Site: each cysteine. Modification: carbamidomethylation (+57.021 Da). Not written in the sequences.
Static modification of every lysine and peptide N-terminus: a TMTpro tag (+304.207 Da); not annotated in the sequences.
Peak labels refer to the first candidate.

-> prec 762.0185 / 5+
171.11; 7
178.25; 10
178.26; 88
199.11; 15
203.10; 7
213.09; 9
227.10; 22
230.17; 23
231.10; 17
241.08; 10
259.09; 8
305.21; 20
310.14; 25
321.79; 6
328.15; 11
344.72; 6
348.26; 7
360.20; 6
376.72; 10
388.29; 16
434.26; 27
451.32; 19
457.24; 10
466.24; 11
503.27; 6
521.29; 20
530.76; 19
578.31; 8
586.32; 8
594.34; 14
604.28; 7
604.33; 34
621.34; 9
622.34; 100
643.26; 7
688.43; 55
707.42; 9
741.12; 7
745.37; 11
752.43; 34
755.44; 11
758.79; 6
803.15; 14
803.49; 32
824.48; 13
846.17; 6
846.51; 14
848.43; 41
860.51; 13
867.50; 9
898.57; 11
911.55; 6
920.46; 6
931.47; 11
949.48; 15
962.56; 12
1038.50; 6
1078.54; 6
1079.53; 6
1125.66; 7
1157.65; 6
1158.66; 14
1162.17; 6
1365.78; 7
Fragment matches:
tag ion 305.21
int(TPE-H2O) 310.14
int(TPE) 328.15
y4-CH4SO++ 344.72
y4++ 376.72
b1 434.26
y1 451.32
b2-H2O 503.27
b2 521.29
a3 594.34
b3-H2O 604.33
b3 622.34
int(PETEEG) 643.26
y4-CH4SO 688.43
y4 752.43
y14+++ 824.48
b5 848.43
y6-CH4SO 898.57
b6-H2O 931.47
b6 949.48
y6 962.56
Proposed peptide: ESTPETEEGAPTTSEEKKPIPGM[Oxidation]K
Est. probability: 0.90
Formula: C140[13C]28H277N31[15N]8O56S; Calculated monoisotopic mass: 3805.0449 Da; Error: +2.9 ppm; Backbone bonds with an ion: 9 of 23; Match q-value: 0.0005; Protein match: Small muscular protein (Smpx, Q9DC77); Residues: 35-58; Neutral mass: 3805.056 Da

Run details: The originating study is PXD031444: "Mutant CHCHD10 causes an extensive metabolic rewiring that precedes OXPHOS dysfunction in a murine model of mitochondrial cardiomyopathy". Taxon: Mus musculus. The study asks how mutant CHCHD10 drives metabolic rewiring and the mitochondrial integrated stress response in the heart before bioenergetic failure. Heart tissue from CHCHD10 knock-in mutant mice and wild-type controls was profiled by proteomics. The sample: material: heart. Digestion protease: trypsin. Measured on Orbitrap Fusion Lumos (HCD).